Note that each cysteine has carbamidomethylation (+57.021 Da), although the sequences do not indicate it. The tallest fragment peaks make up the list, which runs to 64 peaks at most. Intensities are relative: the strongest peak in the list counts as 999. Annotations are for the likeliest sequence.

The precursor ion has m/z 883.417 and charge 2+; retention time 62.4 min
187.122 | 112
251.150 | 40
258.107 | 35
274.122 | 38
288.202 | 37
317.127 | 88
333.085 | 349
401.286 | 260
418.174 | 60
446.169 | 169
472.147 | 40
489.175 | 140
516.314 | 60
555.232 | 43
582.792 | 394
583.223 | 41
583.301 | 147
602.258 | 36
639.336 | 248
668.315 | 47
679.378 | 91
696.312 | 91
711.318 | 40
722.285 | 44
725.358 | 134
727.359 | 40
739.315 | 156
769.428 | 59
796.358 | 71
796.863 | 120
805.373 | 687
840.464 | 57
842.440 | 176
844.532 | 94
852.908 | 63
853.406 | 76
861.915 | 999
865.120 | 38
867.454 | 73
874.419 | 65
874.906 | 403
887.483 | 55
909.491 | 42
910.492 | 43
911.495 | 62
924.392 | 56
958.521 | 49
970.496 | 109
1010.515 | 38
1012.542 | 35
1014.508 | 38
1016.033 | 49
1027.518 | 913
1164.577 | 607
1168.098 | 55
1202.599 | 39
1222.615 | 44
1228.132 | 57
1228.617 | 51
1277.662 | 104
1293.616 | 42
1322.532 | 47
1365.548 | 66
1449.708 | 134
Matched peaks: 288.202 (y2), 401.286 (y3), 516.314 (y4), 679.378 (y5), 842.440 (y6), 970.496 (y7), 1027.518 (y8), 1164.577 (y9), 582.792 (y9^2), 1277.662 (y10), 639.336 (y10^2), 1449.708 (y12), 725.358 (y12^2), 805.373 (y13^2), 317.127 (b2), 489.175 (b4), 602.258 (b5), 739.315 (b6), 924.392 (b8), 1365.548 (b11), 796.358 (b13^2), 796.863 (y13-NH3^2), 711.318 (a6), 874.419 (precursor-H2O^2), 874.906 (precursor-NH3^2), 251.150 (internal IH), 333.085 (internal CGD), 446.169 (internal CGDI)
Peptide: [+43.0058]-ICGDIHGQYYDLLR
Reliability: firm, 99%
Formula: C77H116N22O24S; Calculated mass: 1764.8254 Da; Bond coverage: 12 of 13; Neutral mass: 1764.819 Da; Order not fixed by the main ion series: G3-D4

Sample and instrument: The sample under study is from Homo sapiens. Experimental condition: strain: BT-474; material: cultured breast cancer cells; extract: full proteome, hydrophilic strong anion exchange fractionation; fraction: 21. Proteolysis: trypsin. The fragments were produced by HCD.